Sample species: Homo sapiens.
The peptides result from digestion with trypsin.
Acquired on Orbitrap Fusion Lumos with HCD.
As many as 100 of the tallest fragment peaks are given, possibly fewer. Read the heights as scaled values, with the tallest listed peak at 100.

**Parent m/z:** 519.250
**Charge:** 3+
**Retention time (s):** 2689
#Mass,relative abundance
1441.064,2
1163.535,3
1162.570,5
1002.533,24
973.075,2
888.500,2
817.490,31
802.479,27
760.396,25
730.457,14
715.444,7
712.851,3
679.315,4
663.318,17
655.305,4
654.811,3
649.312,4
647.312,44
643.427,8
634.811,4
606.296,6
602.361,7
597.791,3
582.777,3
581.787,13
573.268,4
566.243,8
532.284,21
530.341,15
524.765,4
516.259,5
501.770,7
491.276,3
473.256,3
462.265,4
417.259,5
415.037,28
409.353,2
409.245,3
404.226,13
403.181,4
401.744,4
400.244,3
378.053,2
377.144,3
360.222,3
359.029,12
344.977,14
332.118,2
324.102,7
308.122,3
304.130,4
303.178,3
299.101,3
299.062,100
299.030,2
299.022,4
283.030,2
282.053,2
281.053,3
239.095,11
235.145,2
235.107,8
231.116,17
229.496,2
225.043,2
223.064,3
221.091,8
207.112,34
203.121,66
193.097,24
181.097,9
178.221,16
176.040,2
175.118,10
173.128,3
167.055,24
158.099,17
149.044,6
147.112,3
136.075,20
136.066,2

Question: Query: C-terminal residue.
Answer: That is arginine (R).

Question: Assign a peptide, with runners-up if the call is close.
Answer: MVYC[+57.0215]K[+114.0429]IDQTQR (very strong)

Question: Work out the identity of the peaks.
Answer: {"136.075": "immonium Y", "175.118": "y1", "203.121": "a2", "231.116": "b2", "303.178": "y2", "404.226": "y3", "501.770": "y7(2+)", "516.259": "internal C[+57.0215]K[+114.0429]I", "532.284": "y4", "566.243": "internal YC[+57.0215]K[+114.0429]", "573.268": "y8-NH3(2+)", "581.787": "y8(2+)", "647.312": "y5", "663.318": "y9(2+)", "712.851": "y10(2+)", "760.396": "y6", "1002.533": "y7", "1162.570": "y8"}

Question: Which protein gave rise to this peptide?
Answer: Eukaryotic translation initiation factor 3 subunit M (EIF3M, Q7L2H7), residues 320 to 330.

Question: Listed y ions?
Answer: y1, y2, y3, y4, y5, y6, y7, y8, y9 and y10.